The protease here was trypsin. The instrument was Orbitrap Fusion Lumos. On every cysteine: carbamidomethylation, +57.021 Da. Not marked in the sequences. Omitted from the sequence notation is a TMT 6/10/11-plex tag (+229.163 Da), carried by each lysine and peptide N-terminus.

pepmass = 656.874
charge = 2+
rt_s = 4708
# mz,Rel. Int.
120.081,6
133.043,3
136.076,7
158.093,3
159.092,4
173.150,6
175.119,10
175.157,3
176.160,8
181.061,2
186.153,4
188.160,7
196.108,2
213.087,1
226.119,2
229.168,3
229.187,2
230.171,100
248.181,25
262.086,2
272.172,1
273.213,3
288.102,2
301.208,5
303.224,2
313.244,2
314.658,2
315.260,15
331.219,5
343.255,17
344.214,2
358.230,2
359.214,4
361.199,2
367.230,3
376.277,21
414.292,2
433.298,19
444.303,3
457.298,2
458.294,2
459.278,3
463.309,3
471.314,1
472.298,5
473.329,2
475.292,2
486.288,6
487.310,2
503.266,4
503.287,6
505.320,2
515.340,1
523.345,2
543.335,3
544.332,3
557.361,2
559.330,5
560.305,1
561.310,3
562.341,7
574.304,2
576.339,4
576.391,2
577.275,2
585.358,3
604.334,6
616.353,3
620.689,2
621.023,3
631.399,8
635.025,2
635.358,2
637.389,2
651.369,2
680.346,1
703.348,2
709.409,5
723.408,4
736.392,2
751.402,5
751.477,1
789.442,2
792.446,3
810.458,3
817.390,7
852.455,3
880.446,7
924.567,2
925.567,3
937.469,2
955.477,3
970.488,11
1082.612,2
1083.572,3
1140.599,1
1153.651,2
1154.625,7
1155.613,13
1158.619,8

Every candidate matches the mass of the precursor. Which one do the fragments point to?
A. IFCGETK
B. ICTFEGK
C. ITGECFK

Which one? B, ICTFEGK. How many b and y ions match? 4 for A, 12 for B and 6 for C.

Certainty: 99%
Fragment ions: 230.17 (cleaved tag); 376.28 (y1); 433.30 (y2); 343.26 (b1); 315.26 (a1); 970.49 (y6); 880.45 (b5); 562.34 (y3); 120.08 (immonium F); 503.29 (b2); 604.33 (b3); 709.41 (y4); 751.40 (b4); 576.34 (a3); 723.41 (a4); 544.33 (y3-H2O); 133.04 (immonium C(cam)); 810.46 (y5); 792.45 (y5-H2O); 852.46 (a5); 937.47 (b6); 475.29 (a2)